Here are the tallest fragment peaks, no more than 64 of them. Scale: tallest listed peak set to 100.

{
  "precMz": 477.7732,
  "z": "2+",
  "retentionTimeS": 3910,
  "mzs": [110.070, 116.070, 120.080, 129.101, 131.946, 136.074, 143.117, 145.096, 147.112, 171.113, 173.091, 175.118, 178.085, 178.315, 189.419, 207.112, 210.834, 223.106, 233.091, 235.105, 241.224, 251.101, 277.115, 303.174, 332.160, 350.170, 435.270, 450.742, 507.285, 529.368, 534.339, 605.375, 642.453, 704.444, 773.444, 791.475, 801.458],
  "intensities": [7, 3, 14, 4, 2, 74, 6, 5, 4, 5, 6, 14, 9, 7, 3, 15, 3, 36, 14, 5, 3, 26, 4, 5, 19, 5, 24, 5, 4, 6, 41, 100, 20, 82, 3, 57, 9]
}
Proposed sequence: YSVAVFLR
Conf.: near certain
Modifications: none; Formula: C46H71N11O11; Precursor error: -1.7 ppm; Share of listed intensity explained: 79%; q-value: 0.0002; Measured neutral mass: 953.532 Da; Order taken from the database: F6-L7
Ions assigned: 175.118 (y1); 435.270 (y3); 534.339 (y4); 605.375 (y5); 704.444 (y6); 791.475 (y7); 251.101 (b2); 350.170 (b3); 233.091 (b2-H2O); 332.160 (b3-H2O); 223.106 (a2); 143.117 (int(VA-CO)); 171.113 (int(VA)); 120.080 (Imm-F); 136.074 (Imm-Y)

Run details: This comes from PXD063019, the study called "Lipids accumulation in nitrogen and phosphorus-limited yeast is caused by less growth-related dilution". The study's record names Yarrowia lipolytica and Rhodotorula toruloides. Sample conditions: strain: IFO0880; material: cells; method: label-free data-dependent acquisition, Orbitrap Fusion Lumos. For digestion, trypsin was used. Frag. method: HCD.